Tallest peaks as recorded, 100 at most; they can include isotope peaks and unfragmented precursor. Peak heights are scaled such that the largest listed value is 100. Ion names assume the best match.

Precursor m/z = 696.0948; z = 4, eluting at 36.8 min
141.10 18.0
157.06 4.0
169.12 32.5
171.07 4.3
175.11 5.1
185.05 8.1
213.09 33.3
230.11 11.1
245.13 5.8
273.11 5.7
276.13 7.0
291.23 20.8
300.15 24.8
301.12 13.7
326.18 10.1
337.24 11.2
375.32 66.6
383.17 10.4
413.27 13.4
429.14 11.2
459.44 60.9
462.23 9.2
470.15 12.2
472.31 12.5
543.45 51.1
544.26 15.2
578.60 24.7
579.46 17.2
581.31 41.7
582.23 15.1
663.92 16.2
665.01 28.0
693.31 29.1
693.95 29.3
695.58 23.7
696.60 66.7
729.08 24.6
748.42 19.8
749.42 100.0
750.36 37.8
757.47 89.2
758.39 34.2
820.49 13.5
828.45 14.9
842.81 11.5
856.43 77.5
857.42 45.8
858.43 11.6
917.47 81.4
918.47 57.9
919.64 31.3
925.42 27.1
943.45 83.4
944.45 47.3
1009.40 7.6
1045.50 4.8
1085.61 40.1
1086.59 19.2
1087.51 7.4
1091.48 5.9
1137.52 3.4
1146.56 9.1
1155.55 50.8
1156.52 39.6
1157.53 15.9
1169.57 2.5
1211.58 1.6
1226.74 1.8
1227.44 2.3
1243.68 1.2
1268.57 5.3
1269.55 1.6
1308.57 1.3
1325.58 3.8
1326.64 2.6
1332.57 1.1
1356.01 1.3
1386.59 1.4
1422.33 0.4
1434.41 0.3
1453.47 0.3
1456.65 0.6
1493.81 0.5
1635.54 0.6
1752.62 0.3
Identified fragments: y1 175.11 | y2 276.13 | y3 413.27 | y5 581.31 | y5(2+) 291.23 | y7 749.42 | y7(2+) 375.32 | y8 820.49 | y9 917.47 | y9(2+) 459.44 | y11 1085.61 | y14(2+) 665.01 | y15(2+) 693.31 | y16 1456.65 | y16(2+) 729.08 | y17(2+) 757.47 | b2 245.13 | b8 856.43 | b8(2+) 429.14 | b9 943.45 | b11 1155.55 | b12 1268.57 | b13 1325.58 | y1-H2O 157.06 | y17-H2O(2+) 748.42 | b3-H2O 326.18 | b9-H2O 925.42 | b11-H2O 1137.52 | a8 828.45 | b9(2+) or a4 472.31 | y11(2+) or y18(3+) 543.45 | b11(2+) or y12(2+) 578.60 | y5 M+1 582.23 | y7 M+1 750.36 | b8 M+1 857.42 | y9 M+1 918.47 | b9 M+1 944.45 | y11 M+1 1086.59 | b11 M+1 1156.52 | b12 M+1 1269.55 | b13 M+1 1326.64
Peptide candidates:
#1 DEVRDAAVSPDLGAGGDAPAPAPAPAHTR - 99%
Modifications: none | Elemental formula: C117H185N37O42 | Theoretical neutral mass: 2780.3478 Da | Precursor error: +0.8 ppm | Explained intensity: 71% | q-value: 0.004 | Precursor neutral mass: 2780.350 Da | Residues the ladder does not order: D1-E2, V3-V8, P10-D11, G16-A18, P19-A20, P23-A24, P25-A26

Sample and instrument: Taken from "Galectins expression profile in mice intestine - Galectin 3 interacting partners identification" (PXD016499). This one is from Mus musculus. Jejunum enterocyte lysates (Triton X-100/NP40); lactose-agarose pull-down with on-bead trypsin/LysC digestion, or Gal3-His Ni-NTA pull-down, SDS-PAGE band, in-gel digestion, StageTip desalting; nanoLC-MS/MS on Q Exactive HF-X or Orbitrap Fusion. Conditions of this sample: strain: C57BL/6; material: jejunum enterocytes. The sample was digested using trypsin. Peptide fragmentation: HCD. MS2 resolution: low (0.5 m/z tolerance).